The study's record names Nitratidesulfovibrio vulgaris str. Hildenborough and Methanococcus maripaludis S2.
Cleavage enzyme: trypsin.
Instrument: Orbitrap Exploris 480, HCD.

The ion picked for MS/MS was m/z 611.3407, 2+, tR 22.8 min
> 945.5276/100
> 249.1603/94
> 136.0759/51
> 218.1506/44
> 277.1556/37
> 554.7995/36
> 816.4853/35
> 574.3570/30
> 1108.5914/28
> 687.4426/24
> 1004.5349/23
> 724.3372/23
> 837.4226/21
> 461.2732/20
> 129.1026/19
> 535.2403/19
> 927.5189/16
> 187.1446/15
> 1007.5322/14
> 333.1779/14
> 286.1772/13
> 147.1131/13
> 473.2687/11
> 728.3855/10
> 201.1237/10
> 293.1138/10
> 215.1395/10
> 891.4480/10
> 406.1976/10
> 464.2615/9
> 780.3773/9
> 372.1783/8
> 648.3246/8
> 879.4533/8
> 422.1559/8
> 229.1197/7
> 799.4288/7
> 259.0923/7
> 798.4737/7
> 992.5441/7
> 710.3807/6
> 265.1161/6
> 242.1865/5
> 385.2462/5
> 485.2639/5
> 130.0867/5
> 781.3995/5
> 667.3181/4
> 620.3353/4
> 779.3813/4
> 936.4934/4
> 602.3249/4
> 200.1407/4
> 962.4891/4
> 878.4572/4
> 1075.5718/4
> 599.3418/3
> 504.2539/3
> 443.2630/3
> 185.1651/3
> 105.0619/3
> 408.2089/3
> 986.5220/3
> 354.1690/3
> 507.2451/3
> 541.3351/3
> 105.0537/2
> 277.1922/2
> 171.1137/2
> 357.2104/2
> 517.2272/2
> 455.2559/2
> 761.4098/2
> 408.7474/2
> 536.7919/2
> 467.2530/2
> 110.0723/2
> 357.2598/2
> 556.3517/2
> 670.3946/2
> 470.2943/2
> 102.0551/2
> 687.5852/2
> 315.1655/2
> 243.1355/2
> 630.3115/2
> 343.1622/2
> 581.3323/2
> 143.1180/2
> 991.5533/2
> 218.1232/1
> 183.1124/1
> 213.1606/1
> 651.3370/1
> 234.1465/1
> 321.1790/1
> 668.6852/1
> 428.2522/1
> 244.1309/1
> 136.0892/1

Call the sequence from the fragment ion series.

The 2+ precursor ion, m/z 611.3407, has neutral mass 1220.667 Da.

Take water plus a proton (19.018) as the start and read the y series from the C-terminus:
y1 147.1131: +128.0953 = K
y2 218.1506: +71.0375 = A
y3 333.1779: +115.0273 = D
y4 461.2732: +128.0953 = K
y5 574.3570: +113.0838 = L/I
y6 687.4426: +113.0856 = L/I
y7 816.4853: +129.0427 = E
y8 945.5276: +129.0423 = E
y9 1108.5914: +163.0638 = Y
Subtracting the last y ion from MH+: 113.08 = L/I

The b ladder begins at 1.007 (a proton) and is read from the N-terminus:
b2 277.1556: +276.1483 = a gap that could be L/I + Y
b3 406.1976: +129.0420 = E
b4 535.2403: +129.0427 = E
b5 648.3246: +113.0843 = L/I
b6 761.4098: +113.0852 = L/I
b8 1004.5349: +243.1251 = a gap that could be D + K, or R + S
b9 1075.5718: +71.0369 = A
The whole peptide (MH+ - H2O) lies 128.09 above the last b ion, matching K

This spectrum was matched to LYEEILKDAK, which has a computed mass of 1220.665 Da. These steps cannot tell L from I.

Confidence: 0.99
Peak identities: immonium E 102.0551, y1-18 129.1026, y1-17 130.0867, immonium Y 136.0759, y1 147.1131, y2-18 200.1407, y2-17 201.1237, y2 218.1506, internal LK 242.1865, internal EI 243.1355, internal KD 244.1309, a2 249.1603, internal EE 259.0923, b2 277.1556, internal YE 293.1138, y3-18 315.1655, y3 333.1779, internal EEI-18 354.1690, internal EEI 372.1783, b3 406.1976, y7^2 408.7474, internal YEE 422.1559, internal LKDA 428.2522, y4-18 443.2630, y4 461.2732, y8-18^2 464.2615, y8^2 473.2687, internal EEIL 485.2639, a4 507.2451, b4-18 517.2272, b4 535.2403, y9^2 554.7995, y5-18 556.3517, y5 574.3570, a5 620.3353, b5-18 630.3115, b5 648.3246, y6 687.4426, b6 761.4098, y7-18 798.4737, y7 816.4853, y8-18 927.5189, y8 945.5276, b8-18 986.5220, b8 1004.5349, b9 1075.5718, y9 1108.5914
Apparently also in the isolation window: TIAVIGYGSQGR/2 at m/z 611.34, with b2 215.1395, b3 286.1772, b4 385.2462, y5 504.2539, y6 667.3181, y7 724.3372, y8 837.4226, y9 936.4934, y10 1007.5322